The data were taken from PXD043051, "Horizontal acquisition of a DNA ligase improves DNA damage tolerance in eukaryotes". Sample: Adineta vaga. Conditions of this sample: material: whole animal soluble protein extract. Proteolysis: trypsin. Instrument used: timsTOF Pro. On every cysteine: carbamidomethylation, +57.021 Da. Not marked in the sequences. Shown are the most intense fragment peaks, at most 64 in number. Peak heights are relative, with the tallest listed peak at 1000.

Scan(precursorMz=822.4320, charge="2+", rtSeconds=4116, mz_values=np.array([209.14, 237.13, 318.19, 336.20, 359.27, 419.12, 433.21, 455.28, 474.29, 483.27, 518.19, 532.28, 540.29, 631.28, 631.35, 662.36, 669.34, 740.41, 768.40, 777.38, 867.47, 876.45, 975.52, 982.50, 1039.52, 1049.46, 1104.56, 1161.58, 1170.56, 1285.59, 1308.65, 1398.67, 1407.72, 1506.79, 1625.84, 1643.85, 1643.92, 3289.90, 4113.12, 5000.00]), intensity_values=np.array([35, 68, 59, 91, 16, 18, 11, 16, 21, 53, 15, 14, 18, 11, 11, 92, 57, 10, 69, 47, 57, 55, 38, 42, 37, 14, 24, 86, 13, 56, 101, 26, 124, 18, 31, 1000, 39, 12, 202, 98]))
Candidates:
1. HVVFGEVVDGMDIVK (weak)
2. HVVFGEVVDGMDLVK (weak)
Observed mass: 1642.849 Da
Peak identities under the best match:
a2	209.14
b2	237.13
b3-H2O	318.19
b3	336.20
y3	359.27
internal DGMD	419.12
internal VFGE	433.21
a4	455.28
y4	474.29
b4	483.27
b5	540.29
y6	662.36
b6	669.34
a7	740.41
b7	768.40
y7	777.38
b8	867.47
y8	876.45
y9	975.52
b9	982.50
b10	1039.52
y10	1104.56
y11	1161.58
b11	1170.56
b12	1285.59
y12	1308.65
b13	1398.67
y13	1407.72
y14	1506.79
parent	1643.85